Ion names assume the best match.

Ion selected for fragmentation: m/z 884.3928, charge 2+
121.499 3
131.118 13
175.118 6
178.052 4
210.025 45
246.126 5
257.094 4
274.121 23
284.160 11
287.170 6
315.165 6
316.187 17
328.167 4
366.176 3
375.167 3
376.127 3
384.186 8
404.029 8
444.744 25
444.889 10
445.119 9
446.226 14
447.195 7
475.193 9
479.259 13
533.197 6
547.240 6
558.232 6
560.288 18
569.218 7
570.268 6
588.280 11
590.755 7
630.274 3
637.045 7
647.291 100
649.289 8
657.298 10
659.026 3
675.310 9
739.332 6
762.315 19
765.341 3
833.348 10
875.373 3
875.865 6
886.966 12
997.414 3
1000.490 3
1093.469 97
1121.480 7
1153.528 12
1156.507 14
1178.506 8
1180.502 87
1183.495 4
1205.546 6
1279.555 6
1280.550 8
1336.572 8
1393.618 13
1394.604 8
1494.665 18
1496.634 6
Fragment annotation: 175.118 [y1], 647.291 [y5], 762.315 [y6], 833.348 [y7], 1093.469 [y9], 547.240 [y9²⁺], 1180.502 [y10], 590.755 [y10²⁺], 1279.555 [y11], 1336.572 [y12], 1393.618 [y13], 1494.665 [y14], 274.121 [b2], 375.167 [b3], 588.280 [b6], 675.310 [b7], 1121.480 [b11], 630.274 [y5-NH3], 739.332 [y14-NH3²⁺], 570.268 [b6-H2O], 657.298 [b7-H2O], 246.126 [a2], 560.288 [a6], 875.373 [prec-H2O²⁺], 875.865 [prec-NH3²⁺], 284.160 [int VSP], 315.165 [int TGGV], 376.127 [int NTC(+57.02)], 1280.550 [y11 13C]
Top candidate: LC(+57.02)TGGVSPYADPNTC(+57.02)R (0.99)
Error: -0.3 ppm
Bond coverage: 10 of 15
Source protein: Complement factor B (CFB, P00751)
Position in protein: 681-696
Taxon: Homo sapiens
Cleavage: one end was not made by the enzyme

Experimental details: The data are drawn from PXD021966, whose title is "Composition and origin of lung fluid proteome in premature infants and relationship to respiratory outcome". Taxonomy: Homo sapiens. The sample: material: tracheal aspirate; clinical group: intubated premature infant with lung injury. Enzyme: trypsin. Precursors were fragmented using HCD; instrument: Q Exactive.